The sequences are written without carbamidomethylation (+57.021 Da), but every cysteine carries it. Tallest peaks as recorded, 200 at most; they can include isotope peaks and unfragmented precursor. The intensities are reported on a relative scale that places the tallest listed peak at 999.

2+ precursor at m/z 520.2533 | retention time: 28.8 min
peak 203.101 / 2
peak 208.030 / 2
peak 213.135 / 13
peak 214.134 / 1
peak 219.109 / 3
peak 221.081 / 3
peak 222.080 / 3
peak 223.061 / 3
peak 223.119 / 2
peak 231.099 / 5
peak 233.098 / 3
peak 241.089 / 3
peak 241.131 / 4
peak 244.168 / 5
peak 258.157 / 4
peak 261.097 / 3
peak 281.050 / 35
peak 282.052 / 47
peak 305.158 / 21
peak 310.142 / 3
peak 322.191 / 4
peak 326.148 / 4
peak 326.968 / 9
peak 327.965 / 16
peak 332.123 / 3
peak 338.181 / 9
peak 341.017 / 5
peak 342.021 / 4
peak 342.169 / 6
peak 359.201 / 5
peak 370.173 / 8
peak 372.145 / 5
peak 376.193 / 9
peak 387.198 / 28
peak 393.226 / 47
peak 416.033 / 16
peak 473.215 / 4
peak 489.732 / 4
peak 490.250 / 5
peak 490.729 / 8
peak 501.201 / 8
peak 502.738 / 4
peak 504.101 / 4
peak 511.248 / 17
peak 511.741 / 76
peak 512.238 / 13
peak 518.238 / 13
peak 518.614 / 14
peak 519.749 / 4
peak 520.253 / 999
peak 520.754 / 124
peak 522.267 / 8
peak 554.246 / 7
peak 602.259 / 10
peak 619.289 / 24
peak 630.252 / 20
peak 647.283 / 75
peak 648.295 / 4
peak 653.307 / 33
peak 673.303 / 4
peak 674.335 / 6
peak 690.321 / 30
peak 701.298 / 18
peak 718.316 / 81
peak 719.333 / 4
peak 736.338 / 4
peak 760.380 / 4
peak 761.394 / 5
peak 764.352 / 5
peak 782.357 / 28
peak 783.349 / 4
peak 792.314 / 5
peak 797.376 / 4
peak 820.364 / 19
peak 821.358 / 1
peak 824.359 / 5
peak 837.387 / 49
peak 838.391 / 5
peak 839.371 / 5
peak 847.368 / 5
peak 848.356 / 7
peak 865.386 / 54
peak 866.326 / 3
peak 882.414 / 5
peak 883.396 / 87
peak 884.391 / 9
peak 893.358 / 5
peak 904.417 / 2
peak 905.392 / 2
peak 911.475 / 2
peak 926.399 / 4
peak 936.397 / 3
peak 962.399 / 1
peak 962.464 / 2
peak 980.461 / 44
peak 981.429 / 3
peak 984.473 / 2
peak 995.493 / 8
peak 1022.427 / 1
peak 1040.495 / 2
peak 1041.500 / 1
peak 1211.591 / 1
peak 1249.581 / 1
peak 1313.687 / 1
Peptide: RTEMEAFR
Confidence: 99%
Formula: C43H70N14O14S; Monoisotopic mass: 1038.4917 Da; Matched intensity: 81%; Measured neutral mass: 1038.492 Da; Order not fixed by the main ion series: none
Fragment assignments: y2 322.191 | y3 393.226 | y4 522.267 | y5 653.307 | y6 782.357 | y7 883.396 | b2 258.157 | b3 387.198 | b4 518.238 | b5 647.283 | b6 718.316 | b7 865.386 | y2-NH3 305.158 | y3-NH3 376.193 | b2-NH3 241.131 | b3-NH3 370.173 | b5-NH3 630.252 | b6-NH3 701.298 | b7-H2O 847.368 | b7-NH3 848.356 | a3 359.201 | a5 619.289 | a6 690.321 | a7 837.387 | precursor-H2O²⁺ 511.248 | precursor-NH3²⁺ 511.741 | precursor²⁺ 520.253 | int(TE-CO) 203.101 | int(TE) 231.099 | precursor-NH3²⁺+i 512.238 | precursor²⁺+i 520.754 | a7+i 838.391

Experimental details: Organism(s): Oncorhynchus mykiss. Recorded for this sample: material: posterior intestinal mucosa; treatment: Yersinia ruckeri biotype 1 (CSF007-82) bath exposure; time: 3 days post exposure; extract: FASP tryptic digest. Protein digestion was performed with trypsin. The instrument used was TripleTOF 5600.